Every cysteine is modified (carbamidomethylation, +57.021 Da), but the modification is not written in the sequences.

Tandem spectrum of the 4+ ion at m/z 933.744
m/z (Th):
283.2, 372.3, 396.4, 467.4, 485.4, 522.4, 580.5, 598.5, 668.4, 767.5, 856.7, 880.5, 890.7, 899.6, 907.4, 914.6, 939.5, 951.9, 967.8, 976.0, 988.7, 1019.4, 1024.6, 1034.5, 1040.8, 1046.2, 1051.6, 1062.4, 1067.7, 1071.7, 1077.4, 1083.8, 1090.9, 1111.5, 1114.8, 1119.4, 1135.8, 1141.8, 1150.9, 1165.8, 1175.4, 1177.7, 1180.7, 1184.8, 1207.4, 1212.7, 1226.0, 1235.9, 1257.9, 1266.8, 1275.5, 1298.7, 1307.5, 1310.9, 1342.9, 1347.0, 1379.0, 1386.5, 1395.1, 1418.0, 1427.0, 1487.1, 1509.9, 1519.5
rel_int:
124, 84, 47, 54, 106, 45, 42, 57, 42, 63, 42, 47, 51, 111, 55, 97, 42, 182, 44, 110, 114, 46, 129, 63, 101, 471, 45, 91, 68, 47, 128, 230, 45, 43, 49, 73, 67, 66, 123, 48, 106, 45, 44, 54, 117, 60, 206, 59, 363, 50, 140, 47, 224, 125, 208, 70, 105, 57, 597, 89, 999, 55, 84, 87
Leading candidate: TAAQILPGQPAAVTLM(+15.99)SDAVRDSPLAVQFVEQHVR (confident, 99%)
Elemental formula: C163H267N47O51S
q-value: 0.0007
Precursor neutral mass: 3730.947 Da
Fragment matches: 668.4 [y5] | 914.6 [y7] | 1212.7 [y10] | 1509.9 [y13] | 976.0 [y17 2+] | 1150.9 [y20 2+] | 1207.4 [y21 2+] | 1257.9 [y22 2+] | 1307.5 [y23 2+] | 1342.9 [y24 2+] | 1427.0 [y26 2+] | 951.9 [y26 3+] | 1519.5 [y28 2+] | 372.3 [b4] | 485.4 [b5] | 598.5 [b6] | 880.5 [b9] | 467.4 [b5-H2O] | 1024.6 [y8-H2O or y18-H2O 2+] | 1077.4 [y19 2+ or y30-H2O 3+]

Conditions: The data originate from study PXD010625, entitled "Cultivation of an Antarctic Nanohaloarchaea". The sample: run type: fraction series; organism: Candidatus Nanohaloarchaeum antarcticus with Halorubrum lacusprofundi (enrichment co-culture); material: cells (whole cell protein extract); extract: SDS-PAGE gel slice, in-gel trypsin digest; fraction: gel slice below 52 kDa. Enzyme used for proteolysis: trypsin. Data acquired on Orbitrap Fusion Lumos. The fragment scans are low resolution (about ±0.5 m/z).